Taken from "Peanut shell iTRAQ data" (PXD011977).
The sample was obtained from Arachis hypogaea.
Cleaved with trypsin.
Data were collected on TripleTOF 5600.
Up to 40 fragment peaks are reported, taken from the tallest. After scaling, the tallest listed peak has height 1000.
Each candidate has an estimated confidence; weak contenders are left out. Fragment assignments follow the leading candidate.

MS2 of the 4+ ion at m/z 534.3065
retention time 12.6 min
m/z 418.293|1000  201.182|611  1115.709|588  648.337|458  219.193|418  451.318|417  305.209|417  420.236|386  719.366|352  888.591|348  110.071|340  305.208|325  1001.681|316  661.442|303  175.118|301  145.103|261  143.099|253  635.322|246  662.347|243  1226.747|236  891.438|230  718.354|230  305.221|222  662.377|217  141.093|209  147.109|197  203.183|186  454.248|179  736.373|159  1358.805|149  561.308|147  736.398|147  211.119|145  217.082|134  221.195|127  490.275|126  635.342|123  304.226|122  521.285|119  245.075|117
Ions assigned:
b1: 418.293
y7: 1115.709
y1: 451.318
y5: 888.591
y6: 1001.681
y3: 661.442
y8-17: 1226.747
b5: 891.438
b3: 662.377
y9: 1358.805
Peptide call: [+304.2054]-IDENDQNLARPLK[+304.2054], secure
Modifications: an iTRAQ 8-plex tag on the N-terminus and an iTRAQ 8-plex tag on K13 | Elemental formula: C78[13C]14H156N26[15N]2O29 | Calculated mass: 2133.2003 Da | Precursor mass error: -1.6 ppm | Cleavages seen: 9 of 12 | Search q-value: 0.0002 | Neutral mass: 2133.197 Da | Stretches of unproven order: D2-E3, A9-R10, P11-L12